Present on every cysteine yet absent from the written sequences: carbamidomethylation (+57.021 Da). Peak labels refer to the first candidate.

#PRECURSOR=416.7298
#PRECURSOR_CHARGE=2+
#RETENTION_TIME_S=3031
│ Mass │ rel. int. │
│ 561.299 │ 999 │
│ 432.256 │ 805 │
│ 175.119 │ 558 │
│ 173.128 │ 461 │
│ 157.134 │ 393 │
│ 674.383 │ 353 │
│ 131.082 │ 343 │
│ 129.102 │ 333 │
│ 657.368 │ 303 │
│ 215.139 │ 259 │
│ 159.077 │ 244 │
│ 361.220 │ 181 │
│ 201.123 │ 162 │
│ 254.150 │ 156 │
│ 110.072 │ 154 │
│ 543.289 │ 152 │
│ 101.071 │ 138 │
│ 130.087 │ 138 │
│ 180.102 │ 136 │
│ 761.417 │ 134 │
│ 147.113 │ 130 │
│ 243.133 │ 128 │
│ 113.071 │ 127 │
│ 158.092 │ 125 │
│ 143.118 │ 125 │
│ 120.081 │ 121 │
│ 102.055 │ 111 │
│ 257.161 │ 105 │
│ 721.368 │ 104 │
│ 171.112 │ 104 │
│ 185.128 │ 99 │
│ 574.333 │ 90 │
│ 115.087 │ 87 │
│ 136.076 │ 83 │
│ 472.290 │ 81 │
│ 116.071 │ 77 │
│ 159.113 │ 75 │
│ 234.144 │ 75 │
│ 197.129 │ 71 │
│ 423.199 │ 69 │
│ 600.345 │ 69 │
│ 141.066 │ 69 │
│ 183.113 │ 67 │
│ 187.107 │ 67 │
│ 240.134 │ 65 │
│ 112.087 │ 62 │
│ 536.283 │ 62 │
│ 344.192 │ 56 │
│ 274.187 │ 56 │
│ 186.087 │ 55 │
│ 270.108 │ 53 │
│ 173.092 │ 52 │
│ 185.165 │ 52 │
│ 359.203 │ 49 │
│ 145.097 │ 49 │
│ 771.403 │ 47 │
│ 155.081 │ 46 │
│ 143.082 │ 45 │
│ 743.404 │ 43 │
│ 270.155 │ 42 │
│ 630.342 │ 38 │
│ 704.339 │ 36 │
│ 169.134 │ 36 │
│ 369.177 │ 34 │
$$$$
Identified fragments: 175.119: y1, 274.187: y2, 361.220: y3, 432.256: y4, 561.299: y5, 674.383: y6, 761.417: y7, 159.077: b2, 158.092: y1-NH3, 257.161: y2-NH3, 344.192: y3-NH3, 543.289: y5-H2O, 743.404: y7-H2O, 141.066: b2-H2O, 254.150: b3-H2O, 131.082: a2, 159.113: internal SV-CO, 173.128: internal SL-CO, 183.113: internal SL-H2O, 187.107: internal SV, 201.123: internal SL, 215.139: internal LE-CO, 243.133: internal LE, 102.055: immonium E, 112.087: immonium R-NH3
Possible sequences:
#1 ASLEASVR 99%
Chemical formula: C34H61N11O13
Calculated mass: 831.4450 Da
Precursor error: +0.0 ppm
Share of listed intensity explained: 60%
Bonds covered: 7 of 7
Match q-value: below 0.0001
Protein: Enoyl-[acyl-carrier-protein] reductase [NADH] (fabI, A0ABR4RI26)

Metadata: The sample analysed here came from Bordetella bronchiseptica. Experimental condition: material: cells; medium: Stainer-Scholte medium. The digest was prepared with trypsin. The peptides were measured on Q Exactive.